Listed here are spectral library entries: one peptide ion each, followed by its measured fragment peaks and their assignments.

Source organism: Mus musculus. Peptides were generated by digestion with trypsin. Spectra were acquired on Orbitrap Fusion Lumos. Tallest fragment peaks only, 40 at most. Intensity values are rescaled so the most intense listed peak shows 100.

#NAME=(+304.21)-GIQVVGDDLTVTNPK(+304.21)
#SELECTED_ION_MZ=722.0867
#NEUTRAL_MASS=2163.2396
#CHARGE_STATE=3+
mz	norm. int.	Annotation
110.071	9
120.080	27
201.123	7	int. TV
230.170	18
270.108	5
274.690	10	y2++
305.214	19	tag ion
323.225	26
362.236	7	b1+
371.119	6
384.151	11
387.151	8	int. VGDD
388.288	10
451.320	70	y1+
475.319	18	b2+
504.310	6
548.374	100	y2+
603.378	72	b3+
620.357	14
621.424	6
628.362	8
633.352	9
662.415	7	y3+
664.431	8
674.452	9	a4+
702.446	84	b4+
751.397	9
763.462	11	y4+
801.514	35	b5+
835.410	6
973.563	9	b7+
1020.490	6
1041.509	7
1088.589	31	b8+
1170.550	6
1241.589	6
1284.710	6	b10-H2O+
1899.984	27
1971.023	21
2084.104	6
ID confidence: very high, 99%

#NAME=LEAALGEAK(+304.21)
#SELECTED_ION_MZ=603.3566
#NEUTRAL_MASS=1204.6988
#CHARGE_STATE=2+
mz	norm. int.	Annotation
136.075	5
157.133	10	int. AL-CO
171.112	6	int. LG
185.128	8	int. AL
187.071	6	int. GE
201.087	13	int. EA
211.144	5
215.139	39	a2+
226.118	5
230.170	26
243.133	100	b2+
254.113	5	int. EAA-H2O
256.165	13	int. AAL
269.149	8
272.124	23	int. EAA
300.154	8	int. LGE
305.214	18	tag ion
311.196	5
314.171	77	b3+
340.186	6
357.213	11	a4+
362.235	11
385.208	13	b4+
388.287	9
420.241	5
451.319	59	y1+
507.275	10
518.325	6
522.356	56	y2+
538.351	10
546.320	11
642.341	8
651.399	17	y3+
670.336	20
690.409	5	y4-H2O+
708.420	78	y4+
821.503	19	y5+
892.540	6	y6+
941.451	7
1119.523	15
ID confidence: very high, 99%